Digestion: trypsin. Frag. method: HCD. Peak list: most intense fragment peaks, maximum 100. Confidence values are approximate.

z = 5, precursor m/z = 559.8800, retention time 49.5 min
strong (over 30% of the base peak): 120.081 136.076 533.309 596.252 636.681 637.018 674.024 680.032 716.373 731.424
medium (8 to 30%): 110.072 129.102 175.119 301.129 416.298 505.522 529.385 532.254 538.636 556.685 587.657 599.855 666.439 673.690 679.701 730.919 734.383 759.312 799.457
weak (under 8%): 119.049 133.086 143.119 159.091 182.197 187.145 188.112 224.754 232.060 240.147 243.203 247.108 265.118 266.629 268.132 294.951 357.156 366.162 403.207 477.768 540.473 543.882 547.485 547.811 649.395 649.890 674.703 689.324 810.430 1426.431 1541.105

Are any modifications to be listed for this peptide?
Yes - oxidation on M1.

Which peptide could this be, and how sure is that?
M[+15.9949]RYEYEFYHYVKEQFHLLKR [0.99]

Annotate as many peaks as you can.
136.08 imm(Y)
637.02 y14+++ iso1
596.25 b4
636.68 y14+++
533.31 y12+++
680.03 y15+++ iso1
120.08 imm(F)
731.42 y11++ iso1
110.07 imm(H)
175.12 y1
730.92 y11++
587.66 y13+++
301.13 internal-YH
532.25 b4-CH4SO
799.46 y12++
416.30 y3
679.70 y15+++
599.86 y9++
666.44 y5
759.31 b5
529.39 y4
403.21 b3-CH4SO
649.40 y10++
240.15 b2-CH4SO

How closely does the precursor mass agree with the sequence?
Using the theoretical m/z of 559.8811, one obtains an error of -1.9 ppm.

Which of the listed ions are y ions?
y1, y3, y4, y5, y9, y10, y11, y12, y13, y14 and y15.

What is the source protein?
Uronyl 2-sulfotransferase (UST, Q9Y2C2), residues 341 to 360.